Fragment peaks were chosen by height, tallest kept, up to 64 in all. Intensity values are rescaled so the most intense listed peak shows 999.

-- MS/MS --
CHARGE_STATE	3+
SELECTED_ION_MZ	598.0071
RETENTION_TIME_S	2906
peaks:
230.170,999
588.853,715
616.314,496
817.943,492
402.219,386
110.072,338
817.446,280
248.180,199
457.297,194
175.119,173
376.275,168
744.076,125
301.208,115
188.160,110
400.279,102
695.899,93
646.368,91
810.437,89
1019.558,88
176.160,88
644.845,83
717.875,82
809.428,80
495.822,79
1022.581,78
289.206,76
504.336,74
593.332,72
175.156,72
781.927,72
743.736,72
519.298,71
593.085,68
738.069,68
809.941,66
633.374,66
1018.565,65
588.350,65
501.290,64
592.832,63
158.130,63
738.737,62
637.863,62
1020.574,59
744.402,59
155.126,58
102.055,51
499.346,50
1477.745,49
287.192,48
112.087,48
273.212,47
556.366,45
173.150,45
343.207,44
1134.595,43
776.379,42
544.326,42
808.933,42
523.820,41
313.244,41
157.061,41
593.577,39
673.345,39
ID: [+229.1629]-GDVN[+0.9840]GEK[+229.1629]EQK[+229.1629]
Confidence in the match: 99%
Molecular formula: C68[13C]12H133N16[15N]3O26
Backbone bonds with an ion: 9 of 9
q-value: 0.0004
Neutral mass: 1790.999 Da
Order not fixed by the main ion series: none
Interpreted peaks: 230.170 whole tag, 588.853 y6(2+), 616.314 b4, 402.219 b2, 376.275 y1, 695.899 y8(2+), 646.368 y7(2+), 644.845 b8(2+), 495.822 y4(2+), 504.336 y2, 633.374 y3, 501.290 b3, 744.402 y9-18(2+), 102.055 imm E, 287.192 b1, 544.326 GEK[+229.1629] internal, 673.345 b5

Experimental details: The sample was sourced from Bos taurus. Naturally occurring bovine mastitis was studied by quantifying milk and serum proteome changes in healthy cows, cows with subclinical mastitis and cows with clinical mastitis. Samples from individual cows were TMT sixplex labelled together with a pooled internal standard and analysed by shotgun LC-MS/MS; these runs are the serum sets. Sample conditions: material: serum. The digest was prepared with trypsin. Acquisition instrument: Q Exactive.